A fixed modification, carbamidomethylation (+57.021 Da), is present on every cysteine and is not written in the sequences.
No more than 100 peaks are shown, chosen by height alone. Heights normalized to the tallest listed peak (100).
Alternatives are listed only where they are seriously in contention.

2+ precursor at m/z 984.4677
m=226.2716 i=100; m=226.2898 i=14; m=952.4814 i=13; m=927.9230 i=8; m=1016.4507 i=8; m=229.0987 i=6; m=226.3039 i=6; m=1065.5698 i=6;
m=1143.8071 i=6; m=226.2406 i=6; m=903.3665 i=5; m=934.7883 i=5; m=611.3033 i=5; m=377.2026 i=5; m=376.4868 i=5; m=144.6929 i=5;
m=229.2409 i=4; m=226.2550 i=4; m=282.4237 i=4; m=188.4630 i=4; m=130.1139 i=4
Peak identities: 377.2026 is y(3); 611.3033 is y(5); 903.3665 is b(9); 927.9230 is y(17)++; 952.4814 is y(8); 1016.4507 is b(10); 1065.5698 is y(9)
Best match: IPMGGTDCALPMIYATEK (prob. 90%)
Modifications: only the fixed ones; Chemical formula: C85H138N20O27S3; Calculated monoisotopic mass: 1966.9202 Da; Bonds covered: 5 of 17; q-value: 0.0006; From protein: TROVE domain-containing protein (CHLRE_17g726850v5, A0A2K3CQP7); Protein positions: 706-723; Taxon: Chlamydomonas reinhardtii; Order not fixed by the main ion series: P2-A9, P11-I13, Y14-A15, T16-K18

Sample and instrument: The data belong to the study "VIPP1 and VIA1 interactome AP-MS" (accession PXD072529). Organisms in this study: Synechocystis sp. PCC 6803 and Chlamydomonas reinhardtii. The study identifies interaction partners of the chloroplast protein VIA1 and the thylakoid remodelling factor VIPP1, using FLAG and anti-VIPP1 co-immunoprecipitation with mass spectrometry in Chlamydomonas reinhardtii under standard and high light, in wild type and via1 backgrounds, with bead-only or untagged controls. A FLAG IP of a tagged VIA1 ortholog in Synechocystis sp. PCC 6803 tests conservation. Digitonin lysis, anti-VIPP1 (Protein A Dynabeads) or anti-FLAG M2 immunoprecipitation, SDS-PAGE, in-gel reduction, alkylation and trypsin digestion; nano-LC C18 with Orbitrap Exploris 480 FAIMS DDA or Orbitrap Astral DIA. Sample details: extract: co-immunoprecipitation eluate, in-gel trypsin digest. Protease used: trypsin. Fragmentation = HCD.